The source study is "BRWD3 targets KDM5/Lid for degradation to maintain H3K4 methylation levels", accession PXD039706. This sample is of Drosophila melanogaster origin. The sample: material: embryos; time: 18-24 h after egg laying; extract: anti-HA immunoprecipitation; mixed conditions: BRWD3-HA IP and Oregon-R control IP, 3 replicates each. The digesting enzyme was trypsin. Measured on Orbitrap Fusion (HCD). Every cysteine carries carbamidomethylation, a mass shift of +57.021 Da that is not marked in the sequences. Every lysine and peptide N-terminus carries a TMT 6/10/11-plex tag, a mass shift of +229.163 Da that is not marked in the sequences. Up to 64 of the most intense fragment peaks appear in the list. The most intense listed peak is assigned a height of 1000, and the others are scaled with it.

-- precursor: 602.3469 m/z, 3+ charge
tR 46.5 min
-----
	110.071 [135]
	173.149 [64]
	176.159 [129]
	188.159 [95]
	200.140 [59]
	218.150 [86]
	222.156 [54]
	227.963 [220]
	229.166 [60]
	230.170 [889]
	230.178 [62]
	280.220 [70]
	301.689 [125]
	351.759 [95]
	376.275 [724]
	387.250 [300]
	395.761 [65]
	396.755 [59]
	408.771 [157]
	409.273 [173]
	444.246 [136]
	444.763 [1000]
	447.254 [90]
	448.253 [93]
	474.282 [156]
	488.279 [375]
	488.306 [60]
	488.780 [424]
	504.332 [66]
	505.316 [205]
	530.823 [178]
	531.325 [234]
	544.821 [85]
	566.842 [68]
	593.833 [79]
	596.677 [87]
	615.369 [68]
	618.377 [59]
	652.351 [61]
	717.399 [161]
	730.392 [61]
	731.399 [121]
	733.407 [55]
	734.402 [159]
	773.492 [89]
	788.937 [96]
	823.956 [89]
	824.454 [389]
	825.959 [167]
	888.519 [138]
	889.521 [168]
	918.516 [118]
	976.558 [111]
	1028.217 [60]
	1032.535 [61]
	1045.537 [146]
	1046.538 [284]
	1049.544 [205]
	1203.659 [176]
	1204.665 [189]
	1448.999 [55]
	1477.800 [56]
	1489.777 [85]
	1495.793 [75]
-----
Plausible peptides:
1. KADDSIDPEK, firm, 99%
Modifications: only the fixed ones
Formula: C70[13C]12H136N15[15N]3O26
Precursor mass error: +0.1 ppm
Explained intensity: 48%
Bonds covered: 7 of 9
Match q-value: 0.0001
Observed mass: 1804.019 Da
Order not fixed by the main ion series: K1-D3
Labelled peaks:
230.170: intact tag
301.689: y3²⁺
376.275: y1
387.250: b3²⁺
444.763: b4²⁺
488.279: b5²⁺
488.780: b5²⁺ M+1
505.316: y2
544.821: b6²⁺
596.677: prec-NH3³⁺
717.399: y4
773.492: b3
888.519: b4
1032.535: y7
1203.659: b7
1204.665: b7 M+1